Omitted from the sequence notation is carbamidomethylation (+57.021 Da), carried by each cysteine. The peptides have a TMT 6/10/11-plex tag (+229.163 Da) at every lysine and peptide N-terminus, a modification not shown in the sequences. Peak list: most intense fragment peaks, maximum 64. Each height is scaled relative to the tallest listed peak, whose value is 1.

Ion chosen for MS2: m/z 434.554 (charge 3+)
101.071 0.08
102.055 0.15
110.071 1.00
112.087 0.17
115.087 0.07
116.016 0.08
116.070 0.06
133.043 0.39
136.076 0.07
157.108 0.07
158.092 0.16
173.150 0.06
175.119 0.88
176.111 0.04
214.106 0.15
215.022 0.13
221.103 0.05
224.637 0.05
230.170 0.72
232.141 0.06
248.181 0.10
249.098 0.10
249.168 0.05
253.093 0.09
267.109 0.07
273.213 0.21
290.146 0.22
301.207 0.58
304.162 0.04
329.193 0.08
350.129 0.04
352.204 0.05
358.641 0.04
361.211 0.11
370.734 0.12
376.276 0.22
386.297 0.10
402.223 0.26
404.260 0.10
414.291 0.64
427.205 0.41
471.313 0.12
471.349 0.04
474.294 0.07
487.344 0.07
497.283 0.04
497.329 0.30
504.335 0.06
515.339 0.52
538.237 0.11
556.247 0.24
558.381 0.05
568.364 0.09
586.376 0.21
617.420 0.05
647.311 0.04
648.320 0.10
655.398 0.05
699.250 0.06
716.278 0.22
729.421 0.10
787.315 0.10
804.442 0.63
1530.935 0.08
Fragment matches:
102.055  imm E
110.071  imm H
112.087  imm R-NH3
133.043  imm C(cam)
157.108  y1-H2O
158.092  y1-NH3
175.119  y1
214.106  y3++
230.170  tag ion
249.098  internal EH-H2O
253.093  internal HD
267.109  internal EH
273.213  a1
290.146  y2
301.207  b1
350.129  y5-NH3++
358.641  y5++
386.297  a2
414.291  b2
427.205  y3
487.344  a3
497.329  b3-H2O
515.339  b3
538.237  y4-H2O
556.247  y4
558.381  a4
568.364  b4-H2O
586.376  b4
699.250  y5-NH3
716.278  y5
787.315  y6
Sequences that fit:
  ALTACEHDR | very high
Intensity explained: 71% | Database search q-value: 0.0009 | Species: Homo sapiens | Residues whose order the peaks leave open: none

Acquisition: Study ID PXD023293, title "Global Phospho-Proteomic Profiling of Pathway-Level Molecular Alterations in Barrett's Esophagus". Sample from Homo sapiens. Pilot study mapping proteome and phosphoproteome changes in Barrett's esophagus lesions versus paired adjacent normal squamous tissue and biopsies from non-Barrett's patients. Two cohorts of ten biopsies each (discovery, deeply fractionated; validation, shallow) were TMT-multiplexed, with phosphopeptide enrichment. Sample details: material: esophageal biopsy; multiplexed: Barrett's esophagus, paired adjacent normal and non-Barrett's control biopsies. The proteins had been digested by trypsin. The experiment used Q Exactive HF-X as its mass spectrometer. Where isotope peaks gave a fragment's charge, it was converted to its singly charged m/z.